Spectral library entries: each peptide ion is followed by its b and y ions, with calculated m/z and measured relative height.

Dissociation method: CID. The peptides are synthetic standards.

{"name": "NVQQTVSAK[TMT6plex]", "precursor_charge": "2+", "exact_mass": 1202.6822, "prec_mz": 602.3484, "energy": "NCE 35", "msms": [[214.119, 0.02, "b2"], [342.177, 0.04, "b3"], [376.276, 0.58, "y1"], [431.763, 0.01, "y6++"], [447.313, 0.28, "y2"], [470.236, 0.12, "b4"], [495.793, 0.40, "y7++"], [534.345, 1.00, "y3"], [545.327, 0.07, "y8++"], [571.283, 0.74, "b5"], [633.413, 0.22, "y4"], [670.352, 0.37, "b6"], [734.461, 0.16, "y5"], [757.384, 0.13, "b7"], [828.421, 0.12, "b8"], [862.520, 0.11, "y6"], [990.578, 0.04, "y7"]]}

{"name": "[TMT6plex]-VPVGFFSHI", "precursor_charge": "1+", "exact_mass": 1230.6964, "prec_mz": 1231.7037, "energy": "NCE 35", "msms": [[503.261, 0.02, "y4"], [525.360, 0.03, "b3"], [582.381, 0.03, "b4"], [707.351, 0.08, "y6"], [729.450, 0.10, "b5"], [876.518, 0.15, "b6"], [903.472, 1.00, "y8"], [963.550, 0.19, "b7"], [1100.609, 0.29, "b8"]]}

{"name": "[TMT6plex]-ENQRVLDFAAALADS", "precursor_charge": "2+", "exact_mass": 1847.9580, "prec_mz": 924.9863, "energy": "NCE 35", "msms": [[359.213, 0.01, "b1"], [542.801, 0.25, "b7++"], [616.335, 0.04, "b8++"], [651.854, 0.11, "b9++"], [687.372, 0.30, "b10++"], [722.891, 0.61, "b11++"], [757.415, 0.02, "b4"], [765.378, 0.07, "y8"], [779.433, 0.41, "b12++"], [814.952, 0.18, "b13++"], [856.484, 0.01, "b5"], [872.465, 1.00, "b14++"], [969.568, 0.03, "b6"], [1084.595, 0.17, "b7"], [1231.663, 0.02, "b8"], [1302.700, 0.03, "b9"], [1373.737, 0.03, "b10"], [1444.775, 0.03, "b11"], [1490.760, 0.01, "y14"]]}

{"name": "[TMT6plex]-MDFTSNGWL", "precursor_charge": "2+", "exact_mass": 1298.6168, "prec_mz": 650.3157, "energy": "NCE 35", "msms": [[318.181, 0.07, "y2"], [361.211, 0.02, "b1"], [375.203, 0.04, "y3"], [476.238, 0.07, "b2"], [489.246, 0.04, "y4"], [576.278, 1.00, "y5"], [623.306, 0.22, "b3"], [677.325, 0.04, "y6"], [724.354, 0.24, "b4"], [811.386, 0.11, "b5"], [925.429, 0.22, "b6"], [982.450, 0.87, "b7"], [1168.529, 0.02, "b8"]]}

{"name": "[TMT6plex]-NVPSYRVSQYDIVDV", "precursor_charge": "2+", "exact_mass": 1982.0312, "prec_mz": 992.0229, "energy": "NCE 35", "msms": [[344.213, 0.05, "b1"], [443.282, 0.07, "b2"], [627.366, 0.01, "b4"], [630.849, 0.01, "b9++"], [712.380, 0.04, "b10++"], [722.359, 0.03, "y12++"], [769.894, 0.85, "b11++"], [770.886, 0.05, "y13++"], [790.430, 0.01, "b5"], [826.436, 0.31, "b12++"], [875.970, 0.24, "b13++"], [933.483, 1.00, "b14++"], [946.531, 0.02, "b6"], [1132.631, 0.01, "b8"], [1260.690, 0.02, "b9"], [1423.753, 0.04, "b10"], [1443.711, 0.01, "y12"], [1538.780, 0.01, "b11"], [1540.764, 0.11, "y13"], [1639.833, 0.02, "y14"], [1651.864, 0.01, "b12"]]}

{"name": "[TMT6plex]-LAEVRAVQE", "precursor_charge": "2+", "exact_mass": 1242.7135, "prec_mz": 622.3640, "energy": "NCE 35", "msms": [[276.119, 0.05, "y2"], [343.254, 0.22, "b1"], [375.187, 0.02, "y3"], [399.755, 0.25, "b5++"], [414.291, 0.14, "b2"], [415.722, 0.04, "y7++"], [435.274, 0.06, "b6++"], [451.241, 0.01, "y8++"], [484.808, 0.24, "b7++"], [543.334, 1.00, "b3"], [548.837, 0.49, "b8++"], [602.326, 0.07, "y5"], [642.402, 0.10, "b4"], [701.394, 0.95, "y6"], [798.503, 0.02, "b5"], [830.437, 0.12, "y7"], [901.474, 0.44, "y8"], [968.609, 0.09, "b7"], [1096.668, 0.02, "b8"]]}

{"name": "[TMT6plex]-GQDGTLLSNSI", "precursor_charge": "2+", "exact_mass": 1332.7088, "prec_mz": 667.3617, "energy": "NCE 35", "msms": [[219.134, 0.06, "y2"], [333.177, 0.06, "y3"], [415.250, 0.06, "b2"], [420.209, 0.30, "y4"], [530.277, 0.06, "b3"], [533.293, 0.25, "y5"], [587.299, 0.11, "b4"], [646.377, 0.13, "y6"], [688.346, 0.13, "b5"], [747.425, 0.02, "y7"], [801.430, 0.42, "b6"], [804.446, 0.04, "y8"], [914.514, 1.00, "b7"], [919.473, 0.04, "y9"], [1001.547, 0.23, "b8"], [1115.589, 0.15, "b9"]]}

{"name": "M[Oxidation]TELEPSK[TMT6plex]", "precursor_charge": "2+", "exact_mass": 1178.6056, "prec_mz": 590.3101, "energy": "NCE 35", "msms": [[249.090, 0.06, "b2"], [345.205, 0.01, "y4++"], [376.276, 0.05, "y1"], [378.133, 0.06, "b3"], [463.308, 0.03, "y2"], [466.269, 0.02, "y6++"], [491.217, 0.12, "b4"], [516.792, 0.07, "y7++"], [560.361, 1.00, "y3"], [620.260, 0.41, "b5"], [689.403, 0.15, "y4"], [802.487, 0.09, "y5"], [804.344, 0.01, "b7"], [931.530, 0.02, "y6"]]}